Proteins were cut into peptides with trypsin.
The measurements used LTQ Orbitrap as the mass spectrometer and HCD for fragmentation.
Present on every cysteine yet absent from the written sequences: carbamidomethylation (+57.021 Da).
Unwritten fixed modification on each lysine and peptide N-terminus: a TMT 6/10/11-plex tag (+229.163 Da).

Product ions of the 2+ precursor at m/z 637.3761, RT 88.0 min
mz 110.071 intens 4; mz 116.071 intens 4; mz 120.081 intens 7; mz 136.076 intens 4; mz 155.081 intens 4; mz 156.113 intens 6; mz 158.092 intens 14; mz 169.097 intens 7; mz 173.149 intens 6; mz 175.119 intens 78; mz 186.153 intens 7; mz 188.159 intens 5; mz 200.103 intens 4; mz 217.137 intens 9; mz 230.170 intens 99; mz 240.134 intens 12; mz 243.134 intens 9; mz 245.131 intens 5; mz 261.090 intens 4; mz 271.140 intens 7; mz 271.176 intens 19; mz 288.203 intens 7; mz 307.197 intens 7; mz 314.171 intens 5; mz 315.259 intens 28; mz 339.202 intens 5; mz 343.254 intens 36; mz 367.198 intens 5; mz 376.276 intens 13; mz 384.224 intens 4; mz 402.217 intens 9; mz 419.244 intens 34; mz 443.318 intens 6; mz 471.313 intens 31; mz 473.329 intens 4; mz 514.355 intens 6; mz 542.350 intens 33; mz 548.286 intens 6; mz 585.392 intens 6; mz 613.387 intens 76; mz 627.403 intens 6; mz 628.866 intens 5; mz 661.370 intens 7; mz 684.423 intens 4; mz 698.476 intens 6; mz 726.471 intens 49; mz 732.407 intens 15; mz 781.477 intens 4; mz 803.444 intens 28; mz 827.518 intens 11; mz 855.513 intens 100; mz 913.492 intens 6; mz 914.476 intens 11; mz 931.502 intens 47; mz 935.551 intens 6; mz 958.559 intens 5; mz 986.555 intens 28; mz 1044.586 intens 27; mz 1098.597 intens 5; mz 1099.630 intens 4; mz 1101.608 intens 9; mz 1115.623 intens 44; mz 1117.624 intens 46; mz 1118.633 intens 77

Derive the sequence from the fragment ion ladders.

The precursor m/z of 637.3761 at charge 2+ translates to a neutral mass of 1272.738 Da.

y ions read from the C-terminal end; the starting point is water plus a proton (19.018):
y1 175.119: +156.101 = R
y2 288.203: +113.084 = L/I
y3 419.244: +131.041 = M
y4 548.286: +129.042 = E
y5 661.370: +113.084 = L/I
y6 732.407: +71.037 = A
y7 803.444: +71.037 = A
y8 931.502: +128.058 = Q
Delta (MH+ - last y): 342.24 = L/I with the terminal +229.16

Take a proton (1.007) as the start and read the b series from the N-terminus:
b1 343.254: +342.247 = L/I with the terminal +229.16
b2 471.313: +128.059 = Q
b3 542.350: +71.037 = A
b4 613.387: +71.037 = A
b5 726.471: +113.084 = L/I
b6 855.513: +129.042 = E
b7 986.555: +131.042 = M
b8 1099.630: +113.075 = L/I
What remains between the final b ion and the whole peptide (MH+, less water)? 156.10 = R

The match is LQAALEMLR (calculated mass 1272.743 Da). The mass differences alone cannot distinguish L from I.

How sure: 0.99
Peak labels: 175.12 = y1, 288.20 = y2, 419.24 = y3, 548.29 = y4, 661.37 = y5, 732.41 = y6, 803.44 = y7, 931.50 = y8, 343.25 = b1, 471.31 = b2, 542.35 = b3, 613.39 = b4, 726.47 = b5, 855.51 = b6, 986.56 = b7, 1099.63 = b8, 158.09 = y1-NH3, 271.18 = y2-NH3, 402.22 = y3-NH3, 913.49 = y8-H2O, 914.48 = y8-NH3, 315.26 = a1, 443.32 = a2, 514.36 = a3, 585.39 = a4, 698.48 = a5, 827.52 = a6, 958.56 = a7, 628.87 = p-NH3²⁺, 200.10 = internal QA, 217.14 = internal ML-CO, 243.13 = internal LE, 245.13 = internal ML, 261.09 = internal EM, 271.14 = internal QAA, 314.17 = internal ALE, 384.22 = internal QAAL, 230.17 = whole tag